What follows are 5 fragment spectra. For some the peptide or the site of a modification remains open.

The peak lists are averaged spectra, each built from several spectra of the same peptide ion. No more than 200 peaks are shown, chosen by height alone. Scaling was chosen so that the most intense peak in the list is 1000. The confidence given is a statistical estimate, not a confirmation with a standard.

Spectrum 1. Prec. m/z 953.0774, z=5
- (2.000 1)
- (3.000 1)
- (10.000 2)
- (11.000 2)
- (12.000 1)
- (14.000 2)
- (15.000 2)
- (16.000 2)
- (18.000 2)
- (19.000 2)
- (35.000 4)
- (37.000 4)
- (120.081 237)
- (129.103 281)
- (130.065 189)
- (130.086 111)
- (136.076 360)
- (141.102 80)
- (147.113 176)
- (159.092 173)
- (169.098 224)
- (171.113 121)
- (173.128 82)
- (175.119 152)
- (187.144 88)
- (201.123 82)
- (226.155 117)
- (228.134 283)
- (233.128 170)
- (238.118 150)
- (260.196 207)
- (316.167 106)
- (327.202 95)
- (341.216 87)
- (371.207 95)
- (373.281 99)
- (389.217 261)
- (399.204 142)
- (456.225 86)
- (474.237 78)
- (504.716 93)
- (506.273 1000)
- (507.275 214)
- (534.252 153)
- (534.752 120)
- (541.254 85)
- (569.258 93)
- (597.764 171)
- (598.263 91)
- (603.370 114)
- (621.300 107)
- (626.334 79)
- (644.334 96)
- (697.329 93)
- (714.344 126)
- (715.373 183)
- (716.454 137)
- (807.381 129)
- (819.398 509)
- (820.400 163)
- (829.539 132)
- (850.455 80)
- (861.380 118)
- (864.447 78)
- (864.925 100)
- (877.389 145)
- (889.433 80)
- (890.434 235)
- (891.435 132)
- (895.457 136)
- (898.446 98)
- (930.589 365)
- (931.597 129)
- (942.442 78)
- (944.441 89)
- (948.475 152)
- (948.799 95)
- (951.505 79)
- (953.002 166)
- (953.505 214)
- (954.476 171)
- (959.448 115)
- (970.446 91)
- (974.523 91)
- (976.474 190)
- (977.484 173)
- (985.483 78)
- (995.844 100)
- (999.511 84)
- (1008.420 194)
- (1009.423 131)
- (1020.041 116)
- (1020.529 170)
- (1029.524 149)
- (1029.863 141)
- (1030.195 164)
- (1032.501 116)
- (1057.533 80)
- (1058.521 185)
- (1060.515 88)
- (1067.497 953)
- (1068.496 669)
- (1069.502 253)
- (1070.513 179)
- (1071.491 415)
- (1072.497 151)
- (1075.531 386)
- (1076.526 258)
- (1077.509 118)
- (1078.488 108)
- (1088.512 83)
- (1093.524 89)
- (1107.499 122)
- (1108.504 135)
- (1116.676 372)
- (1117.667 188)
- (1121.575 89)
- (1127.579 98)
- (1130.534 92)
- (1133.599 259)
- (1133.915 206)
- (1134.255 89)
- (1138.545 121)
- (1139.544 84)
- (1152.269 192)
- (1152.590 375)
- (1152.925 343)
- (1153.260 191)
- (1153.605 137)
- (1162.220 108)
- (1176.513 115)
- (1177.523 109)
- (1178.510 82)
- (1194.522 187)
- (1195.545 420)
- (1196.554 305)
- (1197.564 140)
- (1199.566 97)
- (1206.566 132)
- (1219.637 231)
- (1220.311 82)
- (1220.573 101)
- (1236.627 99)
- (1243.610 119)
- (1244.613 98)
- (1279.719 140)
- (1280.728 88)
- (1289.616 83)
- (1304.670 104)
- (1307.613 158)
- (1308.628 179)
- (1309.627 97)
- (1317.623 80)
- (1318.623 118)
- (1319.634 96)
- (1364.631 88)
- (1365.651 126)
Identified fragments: 147.113 [y1] | 260.196 [y2] | 373.281 [y3] | 187.144 [y3(2+)] | 603.370 [y5] | 716.454 [y6] | 829.539 [y7] | 930.589 [y8] | 1116.676 [y9] | 1279.719 [y10] | 1020.041 [y17(2+)] | 1133.599 [y19(2+)] | 995.844 [y26(3+)] | 1029.524 [y27(3+)] | 1152.269 [y31(3+)] | 226.155 [b2] | 389.217 [b3] | 877.389 [b7] | 1008.420 [b8] | 504.716 [b8(2+)] | 1107.499 [b9] | 1194.522 [b10] | 597.764 [b10(2+)] | 1307.613 [b11] | 1364.631 [b12] | 129.103 [y1-18] | 130.086 [y1-17] | 371.207 [b3-18] | 1130.534 [b10-64] | 1176.513 [b10-18] | 1243.610 [b11-64] | 1289.616 [b11-18] | 569.258 [internal PDEQV] | 136.076 [immonium Y] | 159.092 [immonium W] | 598.263 [b10(2+) M+1] | 931.597 [y8 M+1] | 1009.423 [b8 M+1] | 1020.529 [y17(2+) M+1] | 1029.863 [y27(3+) M+1] | 1030.195 [y27(3+) M+2] | 1108.504 [b9 M+1] | 1117.667 [y9 M+1] | 1152.590 [y31(3+) M+1] | 1152.925 [y31(3+) M+2] | 1153.260 [y31(3+) M+3] | 1177.523 [b10-18 M+1] | 1178.510 [b10-18 M+2] | 1244.613 [b11-64 M+1] | 1280.728 [y10 M+1] | 1308.628 [b11 M+1] | 1309.627 [b11 M+2] | 1365.651 [b12 M+1]
Best candidate: KPYPEM(ox)DMVSIGPTITGPHSPDEQVHIESVGHYWTLLTELLK
Posterior probability: 55%
Could also be: KPYPEMDM(ox)VSIGPTITGPHSPDEQVHIESVGHYWTLLTELLK, probability 45%

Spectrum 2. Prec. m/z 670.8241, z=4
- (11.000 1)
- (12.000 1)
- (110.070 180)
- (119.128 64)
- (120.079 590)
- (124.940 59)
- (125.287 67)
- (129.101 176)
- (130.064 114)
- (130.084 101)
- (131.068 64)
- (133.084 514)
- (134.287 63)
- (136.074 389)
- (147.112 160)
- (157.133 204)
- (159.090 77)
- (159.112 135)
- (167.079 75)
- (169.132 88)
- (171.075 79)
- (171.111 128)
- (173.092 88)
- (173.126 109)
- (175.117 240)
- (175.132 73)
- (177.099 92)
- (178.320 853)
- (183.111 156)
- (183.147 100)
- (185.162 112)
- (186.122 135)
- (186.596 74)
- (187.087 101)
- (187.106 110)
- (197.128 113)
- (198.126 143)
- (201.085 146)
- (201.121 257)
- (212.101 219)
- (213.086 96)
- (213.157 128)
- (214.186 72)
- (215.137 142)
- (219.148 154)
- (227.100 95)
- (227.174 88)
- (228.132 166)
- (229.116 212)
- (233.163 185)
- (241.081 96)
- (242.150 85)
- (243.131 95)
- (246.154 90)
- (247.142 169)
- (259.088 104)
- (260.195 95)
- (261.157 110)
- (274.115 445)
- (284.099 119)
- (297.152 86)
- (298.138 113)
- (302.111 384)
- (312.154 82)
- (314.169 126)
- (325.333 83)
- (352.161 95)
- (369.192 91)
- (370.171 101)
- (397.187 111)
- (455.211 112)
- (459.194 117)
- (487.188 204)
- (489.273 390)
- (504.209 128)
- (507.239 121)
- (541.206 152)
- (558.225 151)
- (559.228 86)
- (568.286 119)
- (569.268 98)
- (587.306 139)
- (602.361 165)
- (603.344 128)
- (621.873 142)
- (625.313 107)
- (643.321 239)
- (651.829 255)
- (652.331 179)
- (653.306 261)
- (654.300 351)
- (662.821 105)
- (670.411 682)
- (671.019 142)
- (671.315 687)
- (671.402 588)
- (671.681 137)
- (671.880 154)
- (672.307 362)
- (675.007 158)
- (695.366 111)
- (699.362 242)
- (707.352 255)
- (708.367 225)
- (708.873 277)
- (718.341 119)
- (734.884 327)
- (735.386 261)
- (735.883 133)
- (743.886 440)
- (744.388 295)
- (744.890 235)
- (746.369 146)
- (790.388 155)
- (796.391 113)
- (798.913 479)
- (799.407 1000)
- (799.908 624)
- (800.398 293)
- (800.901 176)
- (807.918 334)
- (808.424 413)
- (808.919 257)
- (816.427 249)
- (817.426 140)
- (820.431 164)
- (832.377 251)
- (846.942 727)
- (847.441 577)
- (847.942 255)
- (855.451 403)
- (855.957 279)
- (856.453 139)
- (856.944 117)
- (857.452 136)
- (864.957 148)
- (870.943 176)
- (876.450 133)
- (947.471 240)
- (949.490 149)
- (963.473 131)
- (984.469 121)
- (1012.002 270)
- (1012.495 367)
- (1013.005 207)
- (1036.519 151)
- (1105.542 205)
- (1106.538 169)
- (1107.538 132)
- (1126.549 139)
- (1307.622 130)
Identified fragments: 147.112 [y1] | 260.195 [y2] | 816.427 [y7] | 947.471 [y8] | 1105.542 [y10] | 369.192 [y10(3+)] | 1307.622 [y12] | 654.300 [y12(2+)] | 746.369 [y14(2+)] | 229.116 [b2] | 718.341 [b6] | 832.377 [b7] | 129.101 [y1-18] | 130.084 [y1-17] | 799.407 [y7-17] | 201.121 [a2] | 314.169 [internal EAI] | 110.070 [immonium H] | 120.079 [immonium F] | 136.074 [immonium Y] | 800.398 [y7-17 M+1] | 817.426 [y7 M+1] | 1106.538 [y10 M+1] | 1107.538 [y10 M+2]
Best candidate: LDVQFDNVEEAIAMSAMYAANHLK
Posterior probability: 90%

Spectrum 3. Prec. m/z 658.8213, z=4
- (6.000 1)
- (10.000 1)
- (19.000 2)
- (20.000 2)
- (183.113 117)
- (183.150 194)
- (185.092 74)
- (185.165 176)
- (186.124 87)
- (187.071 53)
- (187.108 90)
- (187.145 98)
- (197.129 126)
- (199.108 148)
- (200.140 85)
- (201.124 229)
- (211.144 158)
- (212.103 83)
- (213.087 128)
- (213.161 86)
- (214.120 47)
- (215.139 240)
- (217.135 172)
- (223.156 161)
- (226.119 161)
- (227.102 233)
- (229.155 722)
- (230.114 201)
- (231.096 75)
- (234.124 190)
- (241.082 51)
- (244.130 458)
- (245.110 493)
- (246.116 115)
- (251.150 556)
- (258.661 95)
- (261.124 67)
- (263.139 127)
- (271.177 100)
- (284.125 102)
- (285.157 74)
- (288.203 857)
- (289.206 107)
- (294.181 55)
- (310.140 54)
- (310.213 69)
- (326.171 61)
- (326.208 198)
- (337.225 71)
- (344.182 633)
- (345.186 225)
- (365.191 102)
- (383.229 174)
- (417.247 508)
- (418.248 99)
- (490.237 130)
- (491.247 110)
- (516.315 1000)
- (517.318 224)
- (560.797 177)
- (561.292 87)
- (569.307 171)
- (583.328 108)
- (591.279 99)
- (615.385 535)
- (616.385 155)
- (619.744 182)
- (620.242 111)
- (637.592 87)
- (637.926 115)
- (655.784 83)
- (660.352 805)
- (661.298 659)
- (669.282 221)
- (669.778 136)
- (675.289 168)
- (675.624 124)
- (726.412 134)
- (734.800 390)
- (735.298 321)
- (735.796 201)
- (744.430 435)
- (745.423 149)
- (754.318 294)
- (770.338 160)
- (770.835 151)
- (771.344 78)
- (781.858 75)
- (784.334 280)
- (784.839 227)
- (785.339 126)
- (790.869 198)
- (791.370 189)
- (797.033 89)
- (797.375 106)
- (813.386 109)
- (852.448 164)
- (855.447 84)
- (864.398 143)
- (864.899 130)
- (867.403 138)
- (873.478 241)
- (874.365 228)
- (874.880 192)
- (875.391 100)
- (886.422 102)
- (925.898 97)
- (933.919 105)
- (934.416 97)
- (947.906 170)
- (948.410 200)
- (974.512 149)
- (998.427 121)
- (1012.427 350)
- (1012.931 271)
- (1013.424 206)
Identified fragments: 288.203 [y2] | 417.247 [y3] | 516.315 [y4] | 258.661 [y4(2+)] | 615.385 [y5] | 744.430 [y6] | 873.478 [y7] | 974.512 [y8] | 251.150 [b2] | 365.191 [b3] | 271.177 [y2-17] | 726.412 [y6-18] | 223.156 [a2] | 289.206 [y2 M+1] | 418.248 [y3 M+1] | 517.318 [y4 M+1] | 616.385 [y5 M+1] | 745.423 [y6 M+1]
Best candidate: LHNM(ox)EELFGEVM(ox)VPTEEVVEIR
Posterior probability: 90%

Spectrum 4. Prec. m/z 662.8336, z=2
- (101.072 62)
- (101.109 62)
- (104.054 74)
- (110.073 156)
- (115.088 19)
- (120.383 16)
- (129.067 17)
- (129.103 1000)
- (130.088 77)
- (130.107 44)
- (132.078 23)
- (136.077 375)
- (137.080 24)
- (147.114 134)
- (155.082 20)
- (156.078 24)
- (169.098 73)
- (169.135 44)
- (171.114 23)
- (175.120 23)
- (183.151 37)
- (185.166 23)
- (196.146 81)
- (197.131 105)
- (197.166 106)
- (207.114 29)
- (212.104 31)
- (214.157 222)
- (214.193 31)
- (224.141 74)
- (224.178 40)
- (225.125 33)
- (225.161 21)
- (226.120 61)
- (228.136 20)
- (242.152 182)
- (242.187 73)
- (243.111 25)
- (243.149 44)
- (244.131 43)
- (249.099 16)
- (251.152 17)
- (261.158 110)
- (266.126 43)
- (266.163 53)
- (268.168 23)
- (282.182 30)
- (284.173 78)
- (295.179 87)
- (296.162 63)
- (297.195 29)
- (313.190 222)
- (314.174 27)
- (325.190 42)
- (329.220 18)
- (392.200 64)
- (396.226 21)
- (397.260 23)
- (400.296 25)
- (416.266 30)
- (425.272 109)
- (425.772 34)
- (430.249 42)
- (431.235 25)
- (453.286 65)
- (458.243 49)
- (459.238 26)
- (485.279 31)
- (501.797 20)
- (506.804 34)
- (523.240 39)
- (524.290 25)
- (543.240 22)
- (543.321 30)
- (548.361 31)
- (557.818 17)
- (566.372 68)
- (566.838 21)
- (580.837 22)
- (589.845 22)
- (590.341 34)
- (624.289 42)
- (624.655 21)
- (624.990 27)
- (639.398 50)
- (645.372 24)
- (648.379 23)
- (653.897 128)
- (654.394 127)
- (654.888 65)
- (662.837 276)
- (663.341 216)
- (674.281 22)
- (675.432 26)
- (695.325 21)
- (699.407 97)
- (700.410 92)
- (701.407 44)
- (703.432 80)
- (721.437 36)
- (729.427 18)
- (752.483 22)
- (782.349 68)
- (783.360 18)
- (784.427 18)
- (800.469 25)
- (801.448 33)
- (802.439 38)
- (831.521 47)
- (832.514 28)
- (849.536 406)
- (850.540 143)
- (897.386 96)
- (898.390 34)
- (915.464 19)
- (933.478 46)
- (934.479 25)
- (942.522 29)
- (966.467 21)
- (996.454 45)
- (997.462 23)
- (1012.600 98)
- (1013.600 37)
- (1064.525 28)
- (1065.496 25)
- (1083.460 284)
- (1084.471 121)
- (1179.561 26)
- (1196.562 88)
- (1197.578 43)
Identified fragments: 147.114 [y1] | 261.158 [y2] | 392.200 [y3] | 523.240 [y4] | 624.289 [y5] | 695.325 [y6] | 782.349 [y7] | 897.386 [y8] | 996.454 [y9] | 1196.562 [y11] | 242.187 [b2] | 329.220 [b3] | 543.321 [b5] | 802.439 [b8] | 933.478 [b9] | 1064.525 [b10] | 129.103 [y1-18] | 130.088 [y1-17] | 243.149 [y2-18] | 244.131 [y2-17] | 1179.561 [y11-17] | 224.178 [b2-18] | 225.161 [b2-17] | 784.427 [b8-18] | 915.464 [b9-18] | 458.243 [b9-18(2+)] | 101.109 [a1] | 214.193 [a2] | 662.837 [prec(2+)] | 104.054 [immonium M] | 130.107 [y1-18 M+1] | 663.341 [prec(2+) M+1] | 783.360 [y7 M+1] | 898.390 [y8 M+1] | 934.479 [b9 M+1] | 997.462 [y9 M+1] | 1197.578 [y11 M+1]
Best candidate: KISVDSATMMNK
Posterior probability: 99%

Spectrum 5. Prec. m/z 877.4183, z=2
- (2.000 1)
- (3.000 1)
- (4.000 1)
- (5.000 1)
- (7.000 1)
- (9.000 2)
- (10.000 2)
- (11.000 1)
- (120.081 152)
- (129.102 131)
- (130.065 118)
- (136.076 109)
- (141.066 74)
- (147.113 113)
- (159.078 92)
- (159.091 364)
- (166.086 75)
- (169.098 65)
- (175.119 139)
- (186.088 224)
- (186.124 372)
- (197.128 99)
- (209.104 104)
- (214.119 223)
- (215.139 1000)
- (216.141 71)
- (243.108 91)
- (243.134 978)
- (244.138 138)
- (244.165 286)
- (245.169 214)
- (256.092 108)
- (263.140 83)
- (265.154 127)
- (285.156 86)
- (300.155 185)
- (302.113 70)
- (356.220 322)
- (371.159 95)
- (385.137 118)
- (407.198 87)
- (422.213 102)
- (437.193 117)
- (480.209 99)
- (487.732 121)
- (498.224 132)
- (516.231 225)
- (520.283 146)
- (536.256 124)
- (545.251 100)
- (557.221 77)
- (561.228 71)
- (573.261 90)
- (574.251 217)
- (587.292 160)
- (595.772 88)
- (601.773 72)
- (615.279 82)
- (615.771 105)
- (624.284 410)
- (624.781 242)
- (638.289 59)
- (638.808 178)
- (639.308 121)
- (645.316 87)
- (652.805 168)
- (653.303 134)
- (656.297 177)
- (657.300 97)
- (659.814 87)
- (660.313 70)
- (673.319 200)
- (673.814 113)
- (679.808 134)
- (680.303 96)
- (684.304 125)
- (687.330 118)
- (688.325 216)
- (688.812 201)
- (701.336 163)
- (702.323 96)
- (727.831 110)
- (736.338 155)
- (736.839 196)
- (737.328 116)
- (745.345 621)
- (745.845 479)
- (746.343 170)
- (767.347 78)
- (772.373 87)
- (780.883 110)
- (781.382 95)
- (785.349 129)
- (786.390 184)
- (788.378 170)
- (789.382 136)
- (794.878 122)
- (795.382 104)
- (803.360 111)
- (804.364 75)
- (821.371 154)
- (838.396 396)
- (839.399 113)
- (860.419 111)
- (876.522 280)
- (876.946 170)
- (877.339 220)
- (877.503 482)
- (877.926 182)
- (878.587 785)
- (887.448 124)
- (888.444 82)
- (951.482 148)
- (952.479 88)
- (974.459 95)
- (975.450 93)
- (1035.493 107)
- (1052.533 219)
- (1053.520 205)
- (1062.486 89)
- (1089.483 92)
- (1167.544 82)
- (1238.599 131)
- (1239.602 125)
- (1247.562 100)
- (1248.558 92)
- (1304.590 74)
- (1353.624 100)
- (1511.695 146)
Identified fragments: 166.086 [y1] | 265.154 [y2] | 587.292 [y5] | 701.336 [y6] | 838.396 [y7] | 951.482 [y8] | 1052.533 [y9] | 1238.599 [y10] | 1353.624 [y11] | 1511.695 [y13] | 243.134 [b2] | 300.155 [b3] | 516.231 [b5] | 803.360 [b7] | 1167.544 [b10] | 1304.590 [b11] | 652.805 [b11(2+)] | 688.325 [b12(2+)] | 745.345 [b13(2+)] | 794.878 [b14(2+)] | 821.371 [y7-17] | 498.224 [b5-18] | 684.304 [b6-18] | 785.349 [b7-18] | 1035.493 [b9-18] | 679.808 [b12-17(2+)] | 736.338 [b13-18(2+)] | 736.839 [b13-17(2+)] | 215.139 [a2] | 141.066 [internal GT-18] | 159.078 [internal GT] | 186.088 [internal AN] | 186.124 [internal NV-28] | 209.104 [internal HA] | 214.119 [internal NV] | 285.156 [internal ANV] | 302.113 [internal DW] | 422.213 [internal HANV] | 437.193 [internal NHAN] | 120.081 [immonium F] | 159.091 [immonium W] | 216.141 [a2 M+1] | 244.138 [b2 M+1] | 653.303 [b11(2+) M+1] | 680.303 [b12-17(2+) M+1] | 737.328 [b13-17(2+) M+1] | 745.845 [b13(2+) M+1] | 746.343 [b13(2+) M+2] | 795.382 [b14(2+) M+1] | 804.364 [b7 M+1] | 839.399 [y7 M+1] | 952.479 [y8 M+1] | 1053.520 [y9 M+1] | 1239.602 [y10 M+1]
Best candidate: LEGTDWTIHNHANVF
Posterior probability: 99%

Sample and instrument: In terms of species, the sample is from Escherichia coli. Dissociation method: HCD.